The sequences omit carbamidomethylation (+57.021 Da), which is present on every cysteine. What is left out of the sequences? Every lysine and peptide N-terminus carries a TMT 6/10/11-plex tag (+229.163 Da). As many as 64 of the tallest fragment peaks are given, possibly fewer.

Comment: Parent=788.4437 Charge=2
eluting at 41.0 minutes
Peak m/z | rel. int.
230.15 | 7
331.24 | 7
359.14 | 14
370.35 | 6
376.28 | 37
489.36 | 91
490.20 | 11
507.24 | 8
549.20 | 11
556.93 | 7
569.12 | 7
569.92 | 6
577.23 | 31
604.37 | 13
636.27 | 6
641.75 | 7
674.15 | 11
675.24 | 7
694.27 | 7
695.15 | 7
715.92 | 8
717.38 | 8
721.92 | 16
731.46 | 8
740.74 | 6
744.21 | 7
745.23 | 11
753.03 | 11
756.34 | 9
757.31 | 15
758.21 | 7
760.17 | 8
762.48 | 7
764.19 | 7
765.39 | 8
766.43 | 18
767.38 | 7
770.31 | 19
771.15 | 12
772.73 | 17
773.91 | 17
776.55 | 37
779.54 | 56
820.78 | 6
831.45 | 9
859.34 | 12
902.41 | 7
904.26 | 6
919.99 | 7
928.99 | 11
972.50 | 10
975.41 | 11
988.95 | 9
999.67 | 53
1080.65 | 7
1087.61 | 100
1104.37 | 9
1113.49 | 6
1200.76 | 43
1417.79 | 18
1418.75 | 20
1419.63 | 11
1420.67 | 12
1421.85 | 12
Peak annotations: 376.28 y1; 489.36 y2; 604.37 y3; 717.38 y4; 1087.61 y7; 762.48 b5; 859.34 b6; 972.50 b7; 1200.76 b9; 359.14 y1-NH3; 744.21 b5-H2O; 831.45 a6; 779.54 precursor-H2O(2+); 490.20 y2+i
Likeliest peptide: DSGWSPLDIK
Certainty: 95%
Chemical formula: C66[13C]8H116N14[15N]2O21 | Theoretical neutral mass: 1574.8710 Da | Explained intensity: 42% | Source protein: RIKEN cDNA 2900026A02 gene (2900026A02Rik, A0A1B0GR85) | Position in protein: 1362-1371 | Taxon: Mus musculus | Neutral mass: 1574.873 Da | Order taken from the database: D1-G3, W4-S5

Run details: Sample species: Mus musculus. Experimental condition: material: liver; strain: Collaborative Cross inbred strains (mixed); mixed: 10 Collaborative Cross mice of both sexes plus pooled reference channel. Proteolytic enzyme: trypsin. Spectra were acquired by CID fragmentation; the instrument was Orbitrap Fusion Lumos. Fragment tolerance: 0.5 m/z.